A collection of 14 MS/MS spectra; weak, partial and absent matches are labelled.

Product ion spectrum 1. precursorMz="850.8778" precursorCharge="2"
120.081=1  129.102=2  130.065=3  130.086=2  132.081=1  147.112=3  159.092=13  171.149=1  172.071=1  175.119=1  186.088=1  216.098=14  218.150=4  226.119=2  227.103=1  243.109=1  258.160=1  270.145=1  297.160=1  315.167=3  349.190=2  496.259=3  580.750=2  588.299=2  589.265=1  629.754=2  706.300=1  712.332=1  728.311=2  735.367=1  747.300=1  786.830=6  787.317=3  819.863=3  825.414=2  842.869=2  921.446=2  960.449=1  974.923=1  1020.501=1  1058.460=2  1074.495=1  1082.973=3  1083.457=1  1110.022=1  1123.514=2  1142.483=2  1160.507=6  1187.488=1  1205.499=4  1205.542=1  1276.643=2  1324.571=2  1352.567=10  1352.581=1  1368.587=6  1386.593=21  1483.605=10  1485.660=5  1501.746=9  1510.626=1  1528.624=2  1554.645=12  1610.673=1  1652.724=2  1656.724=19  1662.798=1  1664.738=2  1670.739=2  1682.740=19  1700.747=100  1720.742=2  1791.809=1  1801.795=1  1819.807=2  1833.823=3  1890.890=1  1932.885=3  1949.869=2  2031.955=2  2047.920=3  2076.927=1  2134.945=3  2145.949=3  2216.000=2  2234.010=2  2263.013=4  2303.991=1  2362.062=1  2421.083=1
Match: no confident match

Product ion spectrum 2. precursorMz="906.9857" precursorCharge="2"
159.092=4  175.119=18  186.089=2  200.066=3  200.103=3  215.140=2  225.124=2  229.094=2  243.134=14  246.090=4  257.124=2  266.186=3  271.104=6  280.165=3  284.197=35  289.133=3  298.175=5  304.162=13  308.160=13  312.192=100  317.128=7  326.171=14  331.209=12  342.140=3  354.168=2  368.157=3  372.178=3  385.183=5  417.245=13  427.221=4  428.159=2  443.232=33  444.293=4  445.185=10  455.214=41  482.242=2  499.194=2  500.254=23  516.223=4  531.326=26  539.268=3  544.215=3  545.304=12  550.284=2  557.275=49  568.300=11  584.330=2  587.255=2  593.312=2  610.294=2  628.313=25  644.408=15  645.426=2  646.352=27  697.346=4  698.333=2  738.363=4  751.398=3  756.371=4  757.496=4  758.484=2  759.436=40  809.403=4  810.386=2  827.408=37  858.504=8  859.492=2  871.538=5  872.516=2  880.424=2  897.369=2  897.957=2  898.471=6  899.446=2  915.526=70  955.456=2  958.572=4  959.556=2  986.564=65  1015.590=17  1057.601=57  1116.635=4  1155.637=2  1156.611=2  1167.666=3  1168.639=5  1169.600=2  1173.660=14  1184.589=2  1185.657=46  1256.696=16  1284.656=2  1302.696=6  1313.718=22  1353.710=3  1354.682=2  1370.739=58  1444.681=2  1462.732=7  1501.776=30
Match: [+27.9949]-IGIMGGAQAAGVLTQIER (80%)
Fragment matches: 312.192 b3, 915.526 y8, 986.564 y9, 1370.739 y14, 1057.601 y10, 557.275 b6, 1185.657 y11, 759.436 y6, 827.408 b9, 284.197 a3, 443.232 b4, 1501.776 y15, 646.352 y5, 628.313 b7, 500.254 b5, 1313.718 y13, 175.119 y1, 1256.696 y12, 243.134 internal IE, 417.245 y3, 304.162 y2, 545.304 y4, 858.504 y7, 317.128 internal MGGA, 898.471 prec-NH3²⁺, 1168.639 y11-NH3, 738.363 b8-H2O, 756.371 b8, 809.403 b9-H2O, 246.090 internal MGG, 539.268 b6-H2O, 1353.710 y14-NH3, 200.103 internal AQ, 751.398 y15²⁺, 584.330 y11-H2O²⁺, 257.124 internal GAQ, 215.140 internal LT, 225.124 internal IE-H2O, 482.242 b5-H2O, 186.089 internal GGA, 810.386 b9-NH3

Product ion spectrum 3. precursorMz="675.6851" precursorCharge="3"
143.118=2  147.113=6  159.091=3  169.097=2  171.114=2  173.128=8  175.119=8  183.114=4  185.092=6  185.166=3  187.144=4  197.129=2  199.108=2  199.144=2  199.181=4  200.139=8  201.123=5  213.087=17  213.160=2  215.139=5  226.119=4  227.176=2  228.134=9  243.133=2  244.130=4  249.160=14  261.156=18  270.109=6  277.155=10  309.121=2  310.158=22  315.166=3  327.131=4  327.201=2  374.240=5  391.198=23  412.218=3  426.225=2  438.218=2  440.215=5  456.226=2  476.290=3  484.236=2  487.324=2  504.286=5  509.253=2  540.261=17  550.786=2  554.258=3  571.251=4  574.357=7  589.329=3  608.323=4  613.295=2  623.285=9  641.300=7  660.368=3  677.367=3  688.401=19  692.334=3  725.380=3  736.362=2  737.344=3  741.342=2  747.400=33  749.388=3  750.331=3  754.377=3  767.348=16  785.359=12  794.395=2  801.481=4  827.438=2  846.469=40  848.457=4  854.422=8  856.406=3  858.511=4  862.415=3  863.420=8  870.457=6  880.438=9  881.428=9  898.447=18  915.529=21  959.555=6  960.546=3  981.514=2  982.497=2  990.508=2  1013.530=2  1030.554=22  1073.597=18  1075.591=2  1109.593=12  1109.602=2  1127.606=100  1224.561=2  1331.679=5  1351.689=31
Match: NAK[+226.0776]TSGLPDGGINSLINK (90%)
Monoisotopic mass: 2024.0361 Da; Backbone bonds with an ion: 14 of 17
Fragment matches: 1127.606 y11, 1030.554 y10, 915.529 y9, 688.401 y6, 898.447 b7, 261.156 y2, 540.261 b3, 213.087 internal PD, 767.348 b6-H2O, 785.359 b6, 1109.593 y11-H2O, 880.438 b7-H2O, 881.428 b7-NH3, 228.134 internal IN, 173.128 internal SL-CO, 200.139 internal IN-CO, 641.300 b4, 574.357 y5, 147.113 y1, 185.092 internal PD-CO, 270.109 internal PDG, 374.240 y3, 440.215 internal PDGGI, 201.123 internal SL, 327.131 internal PDGG, 858.511 y8, 183.114 internal SL-H2O, 801.481 y7, 244.130 y2-NH3, 199.181 internal LI-CO, 315.166 internal INS, 554.258 internal PDGGIN, 143.118 internal GL-CO, 456.226 internal K[+226.0776]T, 438.218 internal K[+226.0776]T-H2O, 171.114 internal GL, 1224.561 b11, 227.176 internal LI, 487.324 y4, 1013.530 y10-NH3

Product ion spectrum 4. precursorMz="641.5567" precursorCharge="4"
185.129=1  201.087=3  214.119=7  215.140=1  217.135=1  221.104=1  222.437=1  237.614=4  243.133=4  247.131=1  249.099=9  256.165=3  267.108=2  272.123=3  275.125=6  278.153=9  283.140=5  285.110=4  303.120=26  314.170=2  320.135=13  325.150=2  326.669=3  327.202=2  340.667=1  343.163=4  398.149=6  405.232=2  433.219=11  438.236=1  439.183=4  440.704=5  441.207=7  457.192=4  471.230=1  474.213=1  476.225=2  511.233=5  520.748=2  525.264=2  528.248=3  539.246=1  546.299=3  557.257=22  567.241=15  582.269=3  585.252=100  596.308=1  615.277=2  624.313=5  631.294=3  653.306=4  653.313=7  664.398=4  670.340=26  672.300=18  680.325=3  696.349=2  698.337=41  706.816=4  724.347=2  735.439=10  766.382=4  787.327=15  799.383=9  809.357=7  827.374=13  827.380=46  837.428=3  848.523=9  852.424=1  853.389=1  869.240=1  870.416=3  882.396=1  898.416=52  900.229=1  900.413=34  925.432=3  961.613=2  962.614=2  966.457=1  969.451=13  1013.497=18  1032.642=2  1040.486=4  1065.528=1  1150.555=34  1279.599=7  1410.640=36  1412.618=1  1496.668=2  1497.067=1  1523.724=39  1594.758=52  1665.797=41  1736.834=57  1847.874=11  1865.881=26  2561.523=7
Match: [+27.9949]-HHPGQIEAAAIMEHILDGSSYMK (90%)
Monoisotopic mass: 2562.1995 Da; Backbone bonds with an ion: 18 of 22
Fragment matches: 585.252 b5, 1736.834 y16, 1594.758 y14, 898.416 b8, 827.380 b7, 698.337 b6, 1665.797 y15, 1523.724 y13, 1410.640 y12, 1150.555 y10, 900.413 y8, 303.120 b2, 1865.881 y17, 670.340 a6, 557.257 a5, 1013.497 y9, 672.300 y6, 787.327 y7, 567.241 b5-H2O, 969.451 b9, 1847.874 y17-H2O, 249.099 internal EH-H2O, 278.153 y2, 799.383 a7, 1279.599 y11, 214.119 internal AAA, 398.149 internal MEH, 275.125 a2, 511.233 internal IMEH, 440.704 b8-H2O²⁺, 283.140 internal PGQ, 343.163 internal EAAA, 1040.486 b10, 285.110 b2-H2O, 439.183 b4-H2O, 243.133 internal IE, 457.192 b4, 680.325 b6-H2O, 870.416 a8, 528.248 y4, 201.087 internal EA, 631.294 y11-H2O²⁺, 256.165 internal AAI, 272.123 internal EAA, 267.108 internal EH, 476.225 b9-H2O²⁺, 314.170 internal IEA, 615.277 y5, 520.748 b10²⁺, 525.264 internal PGQIE, 327.202 internal AAAI, 185.129 internal AI, 215.140 internal IE-CO, 340.667 b6-H2O²⁺, 966.457 b18-NH3²⁺, 882.396 y8-H2O

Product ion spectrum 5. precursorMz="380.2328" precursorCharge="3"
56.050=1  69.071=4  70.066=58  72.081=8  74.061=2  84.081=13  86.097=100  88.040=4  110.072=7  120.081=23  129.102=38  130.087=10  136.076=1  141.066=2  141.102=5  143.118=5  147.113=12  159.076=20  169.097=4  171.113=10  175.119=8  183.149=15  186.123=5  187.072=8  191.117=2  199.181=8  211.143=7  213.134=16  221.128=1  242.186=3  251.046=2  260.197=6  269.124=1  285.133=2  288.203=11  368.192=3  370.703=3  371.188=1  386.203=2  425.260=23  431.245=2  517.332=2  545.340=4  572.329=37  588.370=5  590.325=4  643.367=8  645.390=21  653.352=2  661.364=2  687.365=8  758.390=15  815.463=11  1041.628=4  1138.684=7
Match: PLIKPNDTIK (95%)
Monoisotopic mass: 1137.6758 Da; Backbone bonds with an ion: 6 of 9; Cleavage: one end was not made by the enzyme
Fragment matches: 86.097 imm(L/I), 70.066 imm(P), 129.102 y1-H2O, 183.149 a2, 84.081 imm(K-NH3), 147.113 y1, 815.463 y7, 130.087 y1-NH3, 687.365 y6, 1138.684 prec, 211.143 b2, 260.197 y2, 1041.628 y9, 88.040 imm(D), 242.186 y2-H2O, 431.245 b8-H2O²⁺, 74.061 y1²⁺

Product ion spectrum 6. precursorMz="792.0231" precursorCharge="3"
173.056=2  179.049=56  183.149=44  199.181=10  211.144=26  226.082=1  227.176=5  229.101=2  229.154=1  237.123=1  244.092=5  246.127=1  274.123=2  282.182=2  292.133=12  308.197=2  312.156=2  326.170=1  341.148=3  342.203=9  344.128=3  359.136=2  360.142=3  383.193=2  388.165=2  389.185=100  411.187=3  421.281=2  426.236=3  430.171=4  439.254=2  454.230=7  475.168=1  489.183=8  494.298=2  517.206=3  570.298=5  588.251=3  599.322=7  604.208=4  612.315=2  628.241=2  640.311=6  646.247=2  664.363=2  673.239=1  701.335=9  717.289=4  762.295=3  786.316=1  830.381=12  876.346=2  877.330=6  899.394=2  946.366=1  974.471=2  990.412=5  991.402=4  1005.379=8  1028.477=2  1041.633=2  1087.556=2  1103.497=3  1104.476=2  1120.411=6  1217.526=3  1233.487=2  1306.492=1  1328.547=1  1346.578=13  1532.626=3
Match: IIDPMMEC[+57.0215]LNEWN[+0.9840]GAPIPIC[+57.0215] (95%)
Monoisotopic mass: 2373.0513 Da; Backbone bonds with an ion: 14 of 19
Fragment matches: 389.185 y3, 179.049 y1, 183.149 internal PI-CO, 211.144 internal PI, 1346.578 b11, 292.133 y2, 830.381 b7, 199.181 a2, 701.335 b6, 342.203 b3, 489.183 internal PMME, 599.322 y5, 990.412 b8, 570.298 b5, 227.176 b2, 244.092 internal NE, 430.171 internal NEW, 341.148 internal N[+0.9840]GAP, 360.142 internal PMM, 1217.526 b10, 344.128 internal DPM, 1103.497 b9, 517.206 internal EC[+57.0215]LN, 762.295 internal PMMEC[+57.0215]L, 439.254 b4, 1028.477 y9, 229.101 internal PM, 308.197 internal PIP, 421.281 internal PIPI, 388.165 internal C[+57.0215]LN, 359.136 internal WN[+0.9840]G, 173.056 internal N[+0.9840]G, 282.182 internal API, 274.123 y2-H2O, 226.082 internal NE-H2O, 475.168 internal DPMM, 326.170 internal IDP

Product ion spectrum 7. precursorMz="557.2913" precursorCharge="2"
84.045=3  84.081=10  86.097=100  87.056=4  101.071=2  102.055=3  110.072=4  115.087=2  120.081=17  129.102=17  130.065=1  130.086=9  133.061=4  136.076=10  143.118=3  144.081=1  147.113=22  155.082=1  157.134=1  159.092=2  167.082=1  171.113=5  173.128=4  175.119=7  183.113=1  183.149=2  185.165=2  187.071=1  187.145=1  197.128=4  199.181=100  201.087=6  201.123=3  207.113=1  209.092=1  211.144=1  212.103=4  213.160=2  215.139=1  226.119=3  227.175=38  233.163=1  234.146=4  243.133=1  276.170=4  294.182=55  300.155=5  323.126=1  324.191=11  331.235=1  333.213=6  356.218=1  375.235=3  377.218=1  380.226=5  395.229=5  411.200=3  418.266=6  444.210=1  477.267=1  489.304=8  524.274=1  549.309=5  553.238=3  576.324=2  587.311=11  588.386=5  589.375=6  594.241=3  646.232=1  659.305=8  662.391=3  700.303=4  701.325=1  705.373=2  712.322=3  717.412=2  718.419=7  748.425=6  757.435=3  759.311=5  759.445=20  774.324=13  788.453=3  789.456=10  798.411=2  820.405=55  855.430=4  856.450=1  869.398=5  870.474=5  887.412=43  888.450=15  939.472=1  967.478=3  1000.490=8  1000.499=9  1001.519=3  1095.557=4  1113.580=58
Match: LILDVEDFK + a sodium ion in place of a proton (+21.982 Da) (site open) (90%)
Fragment matches: 199.181 a2, 86.097 imm(L/I), 1113.580 prec, 294.182 y2, 820.405 b7, 887.412 y7, 227.175 b2, 147.113 y1, 129.102 y1-H2O, 120.081 imm(F), 774.324 y6, 84.081 imm(K-NH3), 130.086 y1-NH3, 1000.499 y8, 659.305 y5, 869.398 y7-H2O, 276.170 y2-H2O, 967.478 b8, 705.373 b6, 444.210 y7²⁺

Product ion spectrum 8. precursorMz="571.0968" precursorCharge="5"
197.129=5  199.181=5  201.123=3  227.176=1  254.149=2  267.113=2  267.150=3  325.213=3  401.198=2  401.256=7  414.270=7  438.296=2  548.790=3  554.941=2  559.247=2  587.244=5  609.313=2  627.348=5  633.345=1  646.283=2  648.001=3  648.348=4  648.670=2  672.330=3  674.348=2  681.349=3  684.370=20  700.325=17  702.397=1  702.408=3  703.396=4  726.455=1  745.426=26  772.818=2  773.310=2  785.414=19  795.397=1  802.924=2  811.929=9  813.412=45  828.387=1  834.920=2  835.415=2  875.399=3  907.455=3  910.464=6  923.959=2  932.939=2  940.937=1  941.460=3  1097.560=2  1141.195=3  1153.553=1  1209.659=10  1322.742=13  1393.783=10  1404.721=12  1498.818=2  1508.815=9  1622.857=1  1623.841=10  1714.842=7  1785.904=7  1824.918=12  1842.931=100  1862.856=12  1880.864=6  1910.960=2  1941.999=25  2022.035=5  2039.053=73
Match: unassigned

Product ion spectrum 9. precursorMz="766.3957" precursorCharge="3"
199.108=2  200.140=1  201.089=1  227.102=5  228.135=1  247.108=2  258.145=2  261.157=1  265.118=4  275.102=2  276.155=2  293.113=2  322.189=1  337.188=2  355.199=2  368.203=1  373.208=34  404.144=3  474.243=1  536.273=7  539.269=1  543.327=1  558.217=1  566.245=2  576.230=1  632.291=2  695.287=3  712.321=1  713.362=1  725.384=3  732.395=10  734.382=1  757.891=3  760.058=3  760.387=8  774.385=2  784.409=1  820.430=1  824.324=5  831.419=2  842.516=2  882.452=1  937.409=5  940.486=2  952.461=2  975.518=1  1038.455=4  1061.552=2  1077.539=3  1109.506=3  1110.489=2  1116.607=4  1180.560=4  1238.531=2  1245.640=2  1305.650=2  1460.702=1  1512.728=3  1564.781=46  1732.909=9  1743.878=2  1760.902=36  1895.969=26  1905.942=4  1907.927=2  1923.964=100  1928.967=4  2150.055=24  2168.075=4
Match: NPRPNASNTVELRDPVYPEK selected as M+1 (99%)
Monoisotopic mass: 2295.1608 Da; Backbone bonds with an ion: 11 of 19
Fragment matches: 1923.964 b17, 1564.781 b14, 1760.902 b16, 373.208 y3, 1895.969 a17, 2150.055 b19, 732.395 y6, 1732.909 a16, 760.387 prec-NH3³⁺, 536.273 y4, 227.102 internal PE, 1116.607 y9, 1905.942 b17-H2O, 1180.560 b11, 1928.967 y17, 725.384 b13²⁺, 760.058 prec-H2O³⁺, 774.385 b14-NH3²⁺, 276.155 y2, 831.419 b15²⁺, 355.199 y3-H2O, 199.108 internal PE-CO, 952.461 b9, 258.145 y2-H2O, 1743.878 b16-NH3, 1245.640 y10, 368.203 b3

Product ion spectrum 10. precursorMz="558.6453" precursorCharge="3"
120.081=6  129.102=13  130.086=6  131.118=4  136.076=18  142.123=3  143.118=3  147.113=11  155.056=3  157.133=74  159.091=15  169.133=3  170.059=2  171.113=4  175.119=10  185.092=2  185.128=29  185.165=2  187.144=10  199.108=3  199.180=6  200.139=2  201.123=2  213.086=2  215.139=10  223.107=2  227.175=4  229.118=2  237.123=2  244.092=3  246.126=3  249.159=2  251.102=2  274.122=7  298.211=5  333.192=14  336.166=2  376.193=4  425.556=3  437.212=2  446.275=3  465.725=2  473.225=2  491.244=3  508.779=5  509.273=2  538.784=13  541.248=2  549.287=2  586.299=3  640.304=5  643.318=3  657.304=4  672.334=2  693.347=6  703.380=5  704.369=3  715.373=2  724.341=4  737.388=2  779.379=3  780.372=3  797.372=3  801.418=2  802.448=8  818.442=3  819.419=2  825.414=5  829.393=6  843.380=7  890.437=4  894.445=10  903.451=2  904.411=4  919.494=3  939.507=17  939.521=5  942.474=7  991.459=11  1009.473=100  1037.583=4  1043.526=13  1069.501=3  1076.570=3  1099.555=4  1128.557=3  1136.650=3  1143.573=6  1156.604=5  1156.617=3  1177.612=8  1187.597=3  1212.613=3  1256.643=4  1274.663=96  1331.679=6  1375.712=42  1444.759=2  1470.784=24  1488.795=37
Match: AILTPTHHVEQLWK selected as M+1 (99%)
Monoisotopic mass: 1671.9097 Da; Backbone bonds with an ion: 11 of 13
Fragment matches: 1274.663 y10, 157.133 a2, 1375.712 y11, 1488.795 y12, 185.128 b2, 1470.784 y12-H2O, 939.507 y7, 159.091 imm(W), 333.192 y2, 538.784 y8²⁺, 129.102 y1-H2O, 147.113 y1, 187.144 internal LT-CO, 215.139 internal LT, 1177.612 y9, 802.448 y6, 130.086 y1-NH3, 199.180 internal IL-CO, 298.211 b3, 703.380 y5, 1256.643 y10-H2O, 227.175 internal IL, 171.113 internal TP-CO, 199.108 internal TP, 1076.570 y8, 446.275 y3, 201.123 internal VE-CO, 473.225 internal PTHH, 229.118 internal VE, 437.212 internal TPTH, 336.166 internal PTH

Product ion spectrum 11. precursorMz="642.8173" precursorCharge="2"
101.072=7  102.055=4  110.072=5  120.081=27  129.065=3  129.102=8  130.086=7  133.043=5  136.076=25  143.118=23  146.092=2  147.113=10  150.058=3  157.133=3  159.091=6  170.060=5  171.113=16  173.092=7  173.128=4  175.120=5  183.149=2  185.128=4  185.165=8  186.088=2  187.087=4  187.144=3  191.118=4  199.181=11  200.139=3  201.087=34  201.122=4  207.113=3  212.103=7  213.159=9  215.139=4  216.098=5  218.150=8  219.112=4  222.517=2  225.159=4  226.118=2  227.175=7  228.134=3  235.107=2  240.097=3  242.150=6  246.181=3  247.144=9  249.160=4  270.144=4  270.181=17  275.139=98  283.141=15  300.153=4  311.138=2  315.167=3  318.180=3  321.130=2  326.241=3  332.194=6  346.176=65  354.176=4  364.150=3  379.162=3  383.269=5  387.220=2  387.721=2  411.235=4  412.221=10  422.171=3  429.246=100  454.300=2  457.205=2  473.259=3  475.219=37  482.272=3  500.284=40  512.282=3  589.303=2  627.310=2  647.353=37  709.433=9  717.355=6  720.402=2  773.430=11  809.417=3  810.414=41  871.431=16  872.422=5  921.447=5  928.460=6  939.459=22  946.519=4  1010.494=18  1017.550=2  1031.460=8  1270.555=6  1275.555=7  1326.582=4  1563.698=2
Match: [+27.9949]-FVAEYFAPNAK (90%)
Monoisotopic mass: 1283.6186 Da; Backbone bonds with an ion: 9 of 10
Fragment matches: 429.246 y4, 275.139 b2, 346.176 b3, 810.414 y7, 500.284 y5, 647.353 y6, 475.219 b4, 201.087 internal AE, 120.081 imm(F), 136.076 imm(Y), 143.118 internal VA-CO, 939.459 y8, 1010.494 y9, 171.113 internal VA, 283.141 internal APN, 147.113 y1, 412.221 y4-NH3, 247.144 a2, 129.102 y1-H2O, 218.150 y2, 212.103 internal PN, 173.092 internal AE-CO, 130.086 y1-NH3, 332.194 y3, 921.447 y8-H2O, 300.153 internal VAE, 102.055 imm(E), 411.235 y4-H2O, 201.122 y2-NH3, 219.112 internal FA, 354.176 internal APNA, 191.118 internal FA-CO, 364.150 internal AEY, 200.139 y2-H2O, 315.167 y3-NH3, 318.180 a3, 311.138 internal YF, 457.205 b4-H2O, 186.088 internal NA

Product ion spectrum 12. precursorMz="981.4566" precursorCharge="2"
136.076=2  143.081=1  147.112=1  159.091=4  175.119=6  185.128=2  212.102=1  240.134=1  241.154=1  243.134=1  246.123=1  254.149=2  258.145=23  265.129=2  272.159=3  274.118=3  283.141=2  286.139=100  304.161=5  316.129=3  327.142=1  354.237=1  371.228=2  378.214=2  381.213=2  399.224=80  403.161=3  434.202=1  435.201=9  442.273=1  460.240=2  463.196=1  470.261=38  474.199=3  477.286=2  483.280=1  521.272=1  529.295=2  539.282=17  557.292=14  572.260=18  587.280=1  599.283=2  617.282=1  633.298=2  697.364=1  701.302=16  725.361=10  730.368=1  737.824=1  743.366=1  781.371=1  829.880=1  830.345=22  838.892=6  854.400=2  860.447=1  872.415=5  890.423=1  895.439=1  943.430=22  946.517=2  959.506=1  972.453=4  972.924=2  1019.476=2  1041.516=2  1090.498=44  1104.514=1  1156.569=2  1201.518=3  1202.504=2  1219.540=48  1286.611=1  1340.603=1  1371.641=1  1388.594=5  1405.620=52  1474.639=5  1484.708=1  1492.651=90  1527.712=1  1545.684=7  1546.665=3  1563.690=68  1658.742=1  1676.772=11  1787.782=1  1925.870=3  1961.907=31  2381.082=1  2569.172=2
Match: [+27.9949]-SGLLASWEFLEEHMER (80%); alternatively S[+27.9949]GLLASWEFLEEHMER (5%)
Same sequence; the site is what is uncertain.
Fragment matches (best match): 286.139 b3, 1492.651 y11, 399.224 b4, 1563.690 y12, 1405.620 y10, 1219.540 y9, 1090.498 y8, 470.261 b5, 1961.907 prec, 258.145 a3, 943.430 y7, 830.345 y6, 572.260 y4, 539.282 b6-H2O, 701.302 y5, 557.292 b6, 1676.772 y13, 725.361 b7-H2O, 435.201 y3, 1545.684 y12-H2O, 175.119 y1, 838.892 y13²⁺, 1474.639 y11-H2O, 872.415 b8, 1388.594 y10-NH3, 304.161 y2, 972.453 prec-H2O²⁺, 159.091 imm(W), 403.161 internal SWE, 1546.665 y12-NH3, 474.199 internal ASWE, 274.118 internal SW, 272.159 internal LAS, 316.129 internal WE, 371.228 a4, 1019.476 b9, 254.149 internal LAS-H2O, 854.400 b8-H2O, 1202.504 y9-NH3, 381.213 b4-H2O, 185.128 internal LA, 529.295 a6, 463.196 internal WEF, 743.366 b7, 737.824 y11-H2O²⁺, 829.880 b14²⁺, 895.439 y14²⁺, 243.134 internal LE, 1787.782 b15, 1527.712 b13, 246.123 internal SW-CO, 1658.742 b14

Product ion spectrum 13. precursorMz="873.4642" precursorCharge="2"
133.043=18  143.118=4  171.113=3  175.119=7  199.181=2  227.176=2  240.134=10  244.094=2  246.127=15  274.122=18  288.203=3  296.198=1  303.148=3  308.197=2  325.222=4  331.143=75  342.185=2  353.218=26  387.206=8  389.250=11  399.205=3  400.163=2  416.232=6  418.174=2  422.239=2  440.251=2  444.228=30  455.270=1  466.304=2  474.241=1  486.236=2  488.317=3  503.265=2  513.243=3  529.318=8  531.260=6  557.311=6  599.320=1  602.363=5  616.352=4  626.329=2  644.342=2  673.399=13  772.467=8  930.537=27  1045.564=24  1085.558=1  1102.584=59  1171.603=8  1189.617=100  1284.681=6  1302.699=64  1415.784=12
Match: GIC[+57.0215]ILSGN[+0.9840]GTVANVTLR (99%)
Monoisotopic mass: 1744.9142 Da; Backbone bonds with an ion: 14 of 16
Fragment matches: 1189.617 y12, 331.143 b3, 1302.699 y13, 1102.584 y11, 444.228 b4, 930.537 y9, 1045.564 y10, 133.043 imm(C(cam)), 274.122 internal IC[+57.0215], 246.127 internal IC[+57.0215]-CO, 673.399 y6, 1415.784 y14, 389.250 y3, 772.467 y7, 1171.603 y12-H2O, 529.318 a5, 387.206 internal IC[+57.0215]I, 175.119 y1, 1284.681 y13-H2O, 416.232 a4, 557.311 b5, 602.363 y5, 143.118 a2, 616.352 a6, 171.113 b2, 488.317 y4, 303.148 a3, 288.203 y2, 199.181 internal IL-CO, 644.342 b6, 227.176 internal IL, 626.329 b6-H2O, 1085.558 y11-NH3, 474.241 internal C[+57.0215]ILS

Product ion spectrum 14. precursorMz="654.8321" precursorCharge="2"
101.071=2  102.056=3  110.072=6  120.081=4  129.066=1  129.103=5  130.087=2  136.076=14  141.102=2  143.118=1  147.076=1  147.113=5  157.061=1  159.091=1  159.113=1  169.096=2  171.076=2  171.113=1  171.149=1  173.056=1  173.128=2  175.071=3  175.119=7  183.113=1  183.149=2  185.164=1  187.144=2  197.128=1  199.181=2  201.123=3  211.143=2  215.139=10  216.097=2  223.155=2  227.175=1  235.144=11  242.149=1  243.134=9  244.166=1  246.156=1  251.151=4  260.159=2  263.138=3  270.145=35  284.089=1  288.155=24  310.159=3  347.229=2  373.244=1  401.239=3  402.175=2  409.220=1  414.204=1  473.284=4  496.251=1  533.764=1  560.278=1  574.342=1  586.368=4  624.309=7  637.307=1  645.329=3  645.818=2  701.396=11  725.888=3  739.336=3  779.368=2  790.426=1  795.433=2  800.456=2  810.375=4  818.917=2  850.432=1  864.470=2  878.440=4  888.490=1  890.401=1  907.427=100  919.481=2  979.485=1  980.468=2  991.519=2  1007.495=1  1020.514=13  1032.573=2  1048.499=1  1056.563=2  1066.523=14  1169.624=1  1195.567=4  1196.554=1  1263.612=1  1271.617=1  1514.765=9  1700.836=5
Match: SSILPADQSFSR selected as M+1 (99%)
Monoisotopic mass: 1306.6517 Da; Backbone bonds with an ion: 9 of 11
Fragment matches: 907.427 y8, 270.145 b3-H2O, 288.155 b3, 1020.514 y9, 624.309 y5, 175.119 y1, 810.375 y7, 120.081 imm(F), 739.336 y6, 645.329 prec-H2O²⁺, 201.123 internal SI, 175.071 b2, 401.239 b4, 183.149 internal LP-CO, 199.181 internal IL-CO, 173.128 internal SI-CO, 141.102 internal PA-CO, 211.143 internal LP, 645.818 prec-NH3²⁺, 101.071 imm(Q), 169.096 internal PA, 260.159 a3, 216.097 internal QS, 227.175 internal IL, 157.061 b2-H2O, 373.244 a4, 183.113 internal SI-H2O, 496.251 y4, 147.076 a2, 409.220 y3, 890.401 y8-NH3

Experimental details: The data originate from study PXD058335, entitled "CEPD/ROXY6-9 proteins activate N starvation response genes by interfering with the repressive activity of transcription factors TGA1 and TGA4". The sample originates from Arabidopsis thaliana. Roots labeled with 150 µM biotin for 1 h; streptavidin bead enrichment of biotinylated proteins, SDS-PAGE in-gel trypsin digest, C18 StageTip cleanup; nanoLC-MS/MS on Q Exactive HF, DDA top10 HCD. Cleaved with trypsin. Measurements were performed with Q Exactive HF as the instrument. Processing: isotope clusters collapsed and converted to charge 1; other peaks left as measured.